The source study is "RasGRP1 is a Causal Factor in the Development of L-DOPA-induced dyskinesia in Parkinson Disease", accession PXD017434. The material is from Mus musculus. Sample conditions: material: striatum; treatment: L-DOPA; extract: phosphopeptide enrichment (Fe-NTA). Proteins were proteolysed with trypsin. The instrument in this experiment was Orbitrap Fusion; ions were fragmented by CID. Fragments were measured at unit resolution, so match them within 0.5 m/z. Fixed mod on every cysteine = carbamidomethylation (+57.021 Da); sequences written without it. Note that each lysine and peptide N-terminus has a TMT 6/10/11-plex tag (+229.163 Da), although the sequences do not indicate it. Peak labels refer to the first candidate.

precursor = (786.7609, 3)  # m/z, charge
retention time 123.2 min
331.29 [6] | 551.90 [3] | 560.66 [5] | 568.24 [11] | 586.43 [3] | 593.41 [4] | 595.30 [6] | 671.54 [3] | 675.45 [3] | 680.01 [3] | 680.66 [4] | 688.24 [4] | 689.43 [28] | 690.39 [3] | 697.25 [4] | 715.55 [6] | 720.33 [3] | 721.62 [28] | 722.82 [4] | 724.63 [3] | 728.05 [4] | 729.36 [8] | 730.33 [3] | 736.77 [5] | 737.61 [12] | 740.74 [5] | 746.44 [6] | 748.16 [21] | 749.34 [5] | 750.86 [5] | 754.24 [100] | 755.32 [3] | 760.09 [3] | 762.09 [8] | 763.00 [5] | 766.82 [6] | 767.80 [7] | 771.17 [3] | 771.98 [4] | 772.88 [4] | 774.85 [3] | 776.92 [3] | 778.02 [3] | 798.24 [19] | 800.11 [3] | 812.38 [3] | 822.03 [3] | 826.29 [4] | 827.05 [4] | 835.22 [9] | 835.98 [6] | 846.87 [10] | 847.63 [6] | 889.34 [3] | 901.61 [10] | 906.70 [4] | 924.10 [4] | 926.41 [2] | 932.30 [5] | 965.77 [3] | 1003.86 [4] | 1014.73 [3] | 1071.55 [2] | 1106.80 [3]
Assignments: 689.43 [y4], 901.61 [y6], 1071.55 [y8], 846.87 [y11++], 331.29 [b1], 568.24 [b4-H3PO4], 595.30 [b7-H3PO4++], 680.66 [b9-H3PO4++], 835.22 [b12-H3PO4++], 798.24 [y11-H3PO4++ or y10++], 754.24 [precursor-H3PO4+++], 690.39 [y4 iso1]
Shortlist:
#1 TPGT(ph)PKS(ph)GILVPSEK - probable, 90%
#2 T(ph)PGTPKS(ph)GILVPSEK - outside chance, 5%
The doubt is over which residue is modified.
PTMs: phosphorylation on T4 and phosphorylation on S7
Molecular formula: C91[13C]12H177N20[15N]3O34P2
Theoretical neutral mass: 2357.2617 Da
Cleavages seen: 5 of 14
Species: Mus musculus
Neutral mass: 2357.261 Da